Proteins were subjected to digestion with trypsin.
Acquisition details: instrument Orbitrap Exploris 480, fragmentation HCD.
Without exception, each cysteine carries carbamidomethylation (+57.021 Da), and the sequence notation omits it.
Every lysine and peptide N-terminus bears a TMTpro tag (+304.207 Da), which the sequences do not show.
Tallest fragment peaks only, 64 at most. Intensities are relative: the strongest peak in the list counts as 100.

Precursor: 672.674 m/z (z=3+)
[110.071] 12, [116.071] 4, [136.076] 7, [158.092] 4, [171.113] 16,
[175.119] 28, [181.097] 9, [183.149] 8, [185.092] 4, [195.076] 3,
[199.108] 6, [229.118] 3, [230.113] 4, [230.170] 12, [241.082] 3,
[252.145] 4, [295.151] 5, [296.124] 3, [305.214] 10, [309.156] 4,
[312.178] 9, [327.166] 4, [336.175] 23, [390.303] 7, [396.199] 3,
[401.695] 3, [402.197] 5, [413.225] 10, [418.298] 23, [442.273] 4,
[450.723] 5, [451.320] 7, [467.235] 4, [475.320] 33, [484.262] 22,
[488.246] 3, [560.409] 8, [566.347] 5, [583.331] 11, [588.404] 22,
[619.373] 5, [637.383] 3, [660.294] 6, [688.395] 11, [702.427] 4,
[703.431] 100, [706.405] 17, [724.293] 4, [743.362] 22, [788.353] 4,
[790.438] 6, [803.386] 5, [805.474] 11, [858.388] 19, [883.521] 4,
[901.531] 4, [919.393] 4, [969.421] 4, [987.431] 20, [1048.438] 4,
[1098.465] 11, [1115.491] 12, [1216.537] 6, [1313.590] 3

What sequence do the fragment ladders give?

The neutral mass of the precursor (m/z 672.674, 3+) is 2015.000 Da.

y fragments, read from the C-terminus, starting with one water and one proton (19.018):
y1 175.119: +156.101 = R
y2 312.178: +137.059 = H
y3 413.225: +101.047 = T
y4 484.262: +71.037 = A
y5 583.331: +99.069 = V
y6 743.362: +160.031 = C(+57.02)
y7 858.388: +115.026 = D
y8 987.431: +129.043 = E
y9 1115.491: +128.060 = Q
y10 1216.537: +101.046 = T
y11 1313.590: +97.053 = P
What remains between the final y ion and the whole peptide (MH+)? 702.42 = an unassigned stretch

b series, read from the N-terminus, starting from a proton (1.007):
b1 418.298: +417.291 = L/I with the terminal +304.21
b2 475.320: +57.022 = G
b3 588.404: +113.084 = L/I
b4 703.431: +115.027 = D
b6 901.531: +198.100 = a gap, perhaps P + T

The peptide comes out as LGLDPTQEDCVATHR, calculated mass 2015.007 Da. Note that the steps do not separate L from I.

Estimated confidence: confident, 99%
Assignments: 110.071 -> imm(H) | 158.092 -> y1-NH3 | 171.113 -> internal GL | 175.119 -> y1 | 181.097 -> internal PT-H2O | 199.108 -> internal PT | 229.118 -> internal LD | 230.113 -> internal TQ | 295.151 -> y2-NH3 | 305.214 -> intact tag | 309.156 -> internal PTQ-H2O | 312.178 -> y2 | 327.166 -> internal PTQ | 390.303 -> a1 | 396.199 -> y3-NH3 | 413.225 -> y3 | 418.298 -> b1 | 467.235 -> y4-NH3 | 475.320 -> b2 | 484.262 -> y4 | 560.409 -> a3 | 583.331 -> y5 | 588.404 -> b3 | 703.431 -> b4 | 743.362 -> y6 | 858.388 -> y7 | 883.521 -> b6-H2O | 901.531 -> b6 | 969.421 -> y8-H2O | 987.431 -> y8 | 1098.465 -> y9-NH3 | 1115.491 -> y9 | 1216.537 -> y10 | 1313.590 -> y11